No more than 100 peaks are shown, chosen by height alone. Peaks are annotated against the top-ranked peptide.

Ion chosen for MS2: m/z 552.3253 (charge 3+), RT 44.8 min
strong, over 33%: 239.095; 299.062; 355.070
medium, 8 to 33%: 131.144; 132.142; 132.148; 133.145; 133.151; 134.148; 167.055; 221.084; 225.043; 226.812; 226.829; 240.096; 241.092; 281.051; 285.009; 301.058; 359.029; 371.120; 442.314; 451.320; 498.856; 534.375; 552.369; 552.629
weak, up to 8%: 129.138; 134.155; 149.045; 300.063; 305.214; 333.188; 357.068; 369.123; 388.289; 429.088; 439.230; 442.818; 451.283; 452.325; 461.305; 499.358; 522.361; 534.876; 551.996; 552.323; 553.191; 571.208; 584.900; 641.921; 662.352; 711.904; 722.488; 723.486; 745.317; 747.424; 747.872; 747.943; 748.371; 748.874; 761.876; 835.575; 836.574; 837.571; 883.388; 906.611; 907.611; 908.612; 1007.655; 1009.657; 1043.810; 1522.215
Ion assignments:
m/z 451.320: y1
m/z 442.314: y2²⁺
m/z 498.856: y3²⁺
m/z 534.375: y4²⁺
m/z 584.900: y5²⁺
m/z 641.921: y6²⁺
m/z 747.943: y8-NH3²⁺
m/z 552.323: precursor³⁺
m/z 305.214: intact tag
m/z 129.138: reporter
m/z 131.144: reporter
m/z 132.142: reporter
m/z 132.148: reporter
m/z 133.145: reporter
m/z 133.151: reporter
m/z 134.148: reporter
m/z 134.155: reporter
m/z 442.818: y2²⁺ isotope
m/z 452.325: y1 isotope
m/z 499.358: y3²⁺ isotope
m/z 534.876: y4²⁺ isotope
Candidate sequences:
1. [Acetyl]-TDNNTALK[TMTpro]K[TMTpro] (prob. 99%)
Elemental formula: C59[13C]14H125N15[15N]4O23
Mass error: -0.4 ppm
Stretches of unproven order: T1-N3

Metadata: The enzyme used for digestion was trypsin. The mass spectrometer was Orbitrap Fusion Lumos.